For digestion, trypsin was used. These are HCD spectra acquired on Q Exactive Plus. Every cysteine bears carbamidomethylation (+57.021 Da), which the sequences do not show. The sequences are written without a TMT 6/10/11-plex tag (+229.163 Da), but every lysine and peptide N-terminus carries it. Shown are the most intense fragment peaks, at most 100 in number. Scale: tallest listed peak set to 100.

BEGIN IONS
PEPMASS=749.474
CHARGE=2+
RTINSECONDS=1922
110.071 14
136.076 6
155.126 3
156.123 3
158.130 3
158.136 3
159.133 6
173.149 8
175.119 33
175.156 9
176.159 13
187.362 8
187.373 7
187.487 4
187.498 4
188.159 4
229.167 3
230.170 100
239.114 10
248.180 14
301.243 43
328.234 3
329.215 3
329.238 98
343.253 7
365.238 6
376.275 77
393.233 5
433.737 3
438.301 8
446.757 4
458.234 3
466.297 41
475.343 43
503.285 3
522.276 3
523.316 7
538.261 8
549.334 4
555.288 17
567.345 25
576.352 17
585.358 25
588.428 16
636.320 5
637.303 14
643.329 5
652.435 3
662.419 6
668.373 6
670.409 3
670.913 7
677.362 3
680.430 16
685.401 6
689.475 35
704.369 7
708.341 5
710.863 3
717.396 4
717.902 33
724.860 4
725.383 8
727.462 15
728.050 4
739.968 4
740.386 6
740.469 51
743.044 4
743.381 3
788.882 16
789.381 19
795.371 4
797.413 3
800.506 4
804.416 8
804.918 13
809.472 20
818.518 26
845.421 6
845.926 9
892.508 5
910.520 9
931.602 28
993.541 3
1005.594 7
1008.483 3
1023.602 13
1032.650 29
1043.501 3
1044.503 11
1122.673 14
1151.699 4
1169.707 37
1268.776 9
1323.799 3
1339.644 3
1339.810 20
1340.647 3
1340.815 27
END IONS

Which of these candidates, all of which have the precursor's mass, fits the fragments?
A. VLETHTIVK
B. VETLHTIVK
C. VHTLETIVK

It's C: VHTLETIVK. Per candidate, the matched b and y ions number 11 for A, 11 for B and 17 for C.

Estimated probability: 0.99
Fragment annotation: 110.071 -> imm. H, 230.170 -> cleaved tag, 239.114 -> internal-HT, 301.243 -> a1, 329.238 -> b1, 376.275 -> y1, 438.301 -> a2, 446.757 -> b6-H2O^2, 466.297 -> b2, 475.343 -> y2, 549.334 -> b3-H2O, 567.345 -> b3, 576.352 -> y8-H2O^2, 585.358 -> y8^2, 588.428 -> y3, 652.435 -> a4, 662.419 -> b4-H2O, 680.430 -> b4, 689.475 -> y4, 740.469 -> precursor-H2O^2, 800.506 -> y5-H2O, 809.472 -> b5, 818.518 -> y5, 892.508 -> b6-H2O, 910.520 -> b6, 931.602 -> y6, 1005.594 -> b7-H2O, 1023.602 -> b7, 1032.650 -> y7, 1122.673 -> b8, 1151.699 -> y8-H2O, 1169.707 -> y8